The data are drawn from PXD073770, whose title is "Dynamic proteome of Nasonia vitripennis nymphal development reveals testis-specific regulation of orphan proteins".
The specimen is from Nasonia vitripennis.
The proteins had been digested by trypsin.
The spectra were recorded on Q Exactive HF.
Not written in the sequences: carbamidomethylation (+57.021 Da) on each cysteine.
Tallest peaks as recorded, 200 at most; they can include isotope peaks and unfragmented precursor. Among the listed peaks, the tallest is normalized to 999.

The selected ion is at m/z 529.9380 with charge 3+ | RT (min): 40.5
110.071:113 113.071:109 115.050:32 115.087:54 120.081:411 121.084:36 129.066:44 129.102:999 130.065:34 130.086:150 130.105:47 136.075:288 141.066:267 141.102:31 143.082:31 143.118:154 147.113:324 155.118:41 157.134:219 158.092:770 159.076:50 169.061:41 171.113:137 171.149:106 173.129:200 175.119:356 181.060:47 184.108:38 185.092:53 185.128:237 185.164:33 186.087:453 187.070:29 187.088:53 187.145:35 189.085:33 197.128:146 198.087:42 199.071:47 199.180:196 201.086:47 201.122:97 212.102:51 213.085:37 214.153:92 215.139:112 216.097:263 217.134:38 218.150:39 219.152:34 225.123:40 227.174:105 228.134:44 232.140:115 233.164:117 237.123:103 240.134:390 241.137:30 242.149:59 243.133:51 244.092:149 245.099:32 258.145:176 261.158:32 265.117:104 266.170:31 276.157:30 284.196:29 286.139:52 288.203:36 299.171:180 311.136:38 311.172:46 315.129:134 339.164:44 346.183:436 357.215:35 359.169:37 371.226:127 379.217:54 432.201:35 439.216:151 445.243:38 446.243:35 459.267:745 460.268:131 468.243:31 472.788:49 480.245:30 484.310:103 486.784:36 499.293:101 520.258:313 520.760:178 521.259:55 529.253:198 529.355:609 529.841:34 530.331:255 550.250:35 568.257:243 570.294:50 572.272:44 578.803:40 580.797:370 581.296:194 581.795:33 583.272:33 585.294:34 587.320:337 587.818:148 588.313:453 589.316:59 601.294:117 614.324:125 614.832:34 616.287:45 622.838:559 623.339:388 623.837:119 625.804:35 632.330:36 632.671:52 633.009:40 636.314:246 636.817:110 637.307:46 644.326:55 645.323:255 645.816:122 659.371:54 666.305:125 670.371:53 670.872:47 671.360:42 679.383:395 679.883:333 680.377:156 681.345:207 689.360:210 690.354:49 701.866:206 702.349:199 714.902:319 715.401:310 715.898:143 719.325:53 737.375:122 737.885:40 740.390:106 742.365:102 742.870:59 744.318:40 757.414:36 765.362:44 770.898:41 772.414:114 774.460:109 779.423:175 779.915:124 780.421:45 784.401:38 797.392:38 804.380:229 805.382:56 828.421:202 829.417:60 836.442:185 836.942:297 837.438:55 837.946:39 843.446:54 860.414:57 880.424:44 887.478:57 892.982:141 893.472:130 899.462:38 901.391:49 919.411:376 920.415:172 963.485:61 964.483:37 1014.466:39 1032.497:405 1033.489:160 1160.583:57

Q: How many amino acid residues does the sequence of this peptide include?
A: 14 residues in total.

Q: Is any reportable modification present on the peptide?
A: None to report.

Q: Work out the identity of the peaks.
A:
| m/z | ion |
|---|---|
| 175.119 | y1 |
| 232.140 | y2 |
| 346.183 | y3 |
| 459.267 | y4 |
| 588.313 | y5 |
| 689.360 | y6 |
| 804.380 | y7 |
| 919.411 | y8 |
| 1032.497 | y9 |
| 1160.583 | y10 |
| 580.797 | y10++ |
| 645.323 | y11++ |
| 701.866 | y12++ |
| 468.243 | y12+++ |
| 737.375 | y13++ |
| 186.087 | b2 |
| 299.171 | b3 |
| 570.294 | y5-H2O |
| 901.391 | y8-H2O |
| 636.314 | y11-H2O++ |
| 169.061 | b2-NH3 |
| 158.092 | a2 |
| 357.215 | int. KLD |
| 371.226 | int. IEK |
| 484.310 | int. IEKL |
| 187.088 | b2 isotope |
| 460.268 | y4 isotope |
| 581.296 | y10++ isotope |
| 581.795 | y10++ 2nd isotope |
| 589.316 | y5 isotope |
| 636.817 | y11-H2O++ isotope |
| 805.382 | y7 isotope |
| 920.415 | y8 isotope |

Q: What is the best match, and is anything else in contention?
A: NAIEKLDDTELNGR
Est. probability: 0.99